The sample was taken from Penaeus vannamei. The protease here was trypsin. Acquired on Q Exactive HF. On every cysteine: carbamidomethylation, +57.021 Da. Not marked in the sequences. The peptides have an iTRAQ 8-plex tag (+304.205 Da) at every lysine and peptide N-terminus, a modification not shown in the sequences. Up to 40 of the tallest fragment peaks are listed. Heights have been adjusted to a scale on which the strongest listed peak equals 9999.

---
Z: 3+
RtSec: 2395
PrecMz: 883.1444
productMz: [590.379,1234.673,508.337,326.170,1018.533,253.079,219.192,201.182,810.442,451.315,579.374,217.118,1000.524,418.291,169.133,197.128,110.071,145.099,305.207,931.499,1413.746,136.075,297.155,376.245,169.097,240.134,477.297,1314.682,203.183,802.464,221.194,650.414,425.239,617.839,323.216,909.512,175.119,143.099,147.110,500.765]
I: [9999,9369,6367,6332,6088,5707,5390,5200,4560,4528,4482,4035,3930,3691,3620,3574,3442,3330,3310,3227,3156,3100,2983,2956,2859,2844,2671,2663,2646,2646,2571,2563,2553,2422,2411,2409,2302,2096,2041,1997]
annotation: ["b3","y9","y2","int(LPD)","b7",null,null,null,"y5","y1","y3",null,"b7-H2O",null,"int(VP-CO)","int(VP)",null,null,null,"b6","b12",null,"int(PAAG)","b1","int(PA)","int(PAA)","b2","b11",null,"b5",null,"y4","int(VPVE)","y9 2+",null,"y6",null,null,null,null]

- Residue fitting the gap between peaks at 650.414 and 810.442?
  Gap of 160.028 observed, consistent with residue mass 160.031 for cysteine (C) with carbamidomethylation.

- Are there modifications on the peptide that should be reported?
  The answer is no.

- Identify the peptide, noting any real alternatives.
  ATLPDESPAAGVPVEVCAAGK
Confidence: almost certain

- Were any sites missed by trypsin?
  Zero missed sites.

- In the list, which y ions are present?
  y1, y2, y3, y4, y5, y6 and y9.

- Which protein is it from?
  TEP1-F (C7M84_021514, A0A3R7PBU1), residues 492 to 512.